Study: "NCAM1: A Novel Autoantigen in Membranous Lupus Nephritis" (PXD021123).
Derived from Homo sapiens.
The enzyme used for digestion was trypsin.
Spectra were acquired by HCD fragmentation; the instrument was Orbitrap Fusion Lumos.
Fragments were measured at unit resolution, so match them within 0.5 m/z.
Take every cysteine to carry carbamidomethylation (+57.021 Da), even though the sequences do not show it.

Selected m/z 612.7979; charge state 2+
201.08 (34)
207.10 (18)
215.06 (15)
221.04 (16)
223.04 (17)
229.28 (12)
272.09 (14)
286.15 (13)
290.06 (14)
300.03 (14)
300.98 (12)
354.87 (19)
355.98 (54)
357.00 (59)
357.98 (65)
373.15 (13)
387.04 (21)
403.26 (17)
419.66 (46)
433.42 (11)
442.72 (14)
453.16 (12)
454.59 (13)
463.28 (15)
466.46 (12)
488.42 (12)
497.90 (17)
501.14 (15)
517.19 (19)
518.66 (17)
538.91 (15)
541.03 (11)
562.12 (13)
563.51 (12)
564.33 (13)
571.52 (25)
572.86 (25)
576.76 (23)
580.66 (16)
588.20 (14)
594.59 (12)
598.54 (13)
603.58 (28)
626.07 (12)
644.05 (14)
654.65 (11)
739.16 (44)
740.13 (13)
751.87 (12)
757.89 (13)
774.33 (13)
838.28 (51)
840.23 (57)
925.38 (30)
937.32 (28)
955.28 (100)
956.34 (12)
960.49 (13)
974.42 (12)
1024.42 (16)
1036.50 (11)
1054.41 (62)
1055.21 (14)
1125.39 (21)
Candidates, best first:
  VAVDTGTQYN(deam)R (very high)
Formula: C51H81N15O20
Calculated monoisotopic mass: 1223.5782 Da
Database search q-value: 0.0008
From protein: Nuclear receptor-interacting protein 2 (NRIP2, Q9BQI9)
Position in protein: 173-183
Neutral mass: 1223.581 Da
Residues the ladder does not order: G6-Q8, N10-R11
Annotation:
y2 290.06
y3 453.16
precursor-H2O^2 603.58
y6 739.16
y6+i 740.13
y7 840.23
y8-H2O 937.32
y8 955.28
y8+i 956.34
y9 1054.41
y10 1125.39